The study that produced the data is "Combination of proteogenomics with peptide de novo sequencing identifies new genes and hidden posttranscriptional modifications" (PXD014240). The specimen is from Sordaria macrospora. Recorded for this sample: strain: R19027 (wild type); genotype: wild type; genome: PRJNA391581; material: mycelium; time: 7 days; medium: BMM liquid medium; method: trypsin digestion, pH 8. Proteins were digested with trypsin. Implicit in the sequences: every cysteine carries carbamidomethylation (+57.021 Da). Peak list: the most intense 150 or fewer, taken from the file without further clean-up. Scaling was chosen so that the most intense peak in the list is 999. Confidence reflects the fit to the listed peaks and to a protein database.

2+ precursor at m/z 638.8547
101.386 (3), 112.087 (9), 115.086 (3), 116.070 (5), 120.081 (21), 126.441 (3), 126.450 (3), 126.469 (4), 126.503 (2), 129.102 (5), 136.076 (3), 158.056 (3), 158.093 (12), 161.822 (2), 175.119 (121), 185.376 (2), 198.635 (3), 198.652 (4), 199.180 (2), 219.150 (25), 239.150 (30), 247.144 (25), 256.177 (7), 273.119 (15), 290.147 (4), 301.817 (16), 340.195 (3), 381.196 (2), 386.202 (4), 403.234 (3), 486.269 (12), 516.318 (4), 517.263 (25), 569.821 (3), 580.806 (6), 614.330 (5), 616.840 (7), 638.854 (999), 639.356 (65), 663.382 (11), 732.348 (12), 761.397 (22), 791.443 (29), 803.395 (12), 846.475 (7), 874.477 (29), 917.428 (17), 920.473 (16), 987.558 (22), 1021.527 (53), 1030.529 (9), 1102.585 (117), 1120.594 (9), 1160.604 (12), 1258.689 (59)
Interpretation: VRTEQFLIDR
Match confidence: firm
Matched intensity: 86%
Backbone bonds with an ion: 8 of 9
Protein match: Catalase-peroxidase (katG, A0A8S8ZXI8)
Species: Sordaria macrospora
Measured neutral mass: 1275.695 Da
Order not fixed by the main ion series: V1-R2
Peak identities:
638.854,precursor^2
175.119,y_1
1102.585,b_9
639.356,precursor^2 iso1
1021.527,y_8
239.150,b_2-NH3
874.477,b_7
791.443,y_6
987.558,b_8
761.397,b_6
120.081,immonium F
920.473,y_7
273.119,y_2-NH3
1160.604,y_9-NH3
158.093,y_1-NH3
486.269,b_4
663.382,y_5
112.087,immonium R-NH3
256.177,b_2
580.806,y_9-NH3^2
614.330,b_5
516.318,y_4
386.202,y_3-NH3
290.147,y_2
403.234,y_3
340.195,b_3-NH3
381.196,b_6^2
Probably mixed in: FVINASQPASDK (2+), giving b_2 247.144, y_5 517.263, y_7 732.348, y_8 803.395, y_9 917.428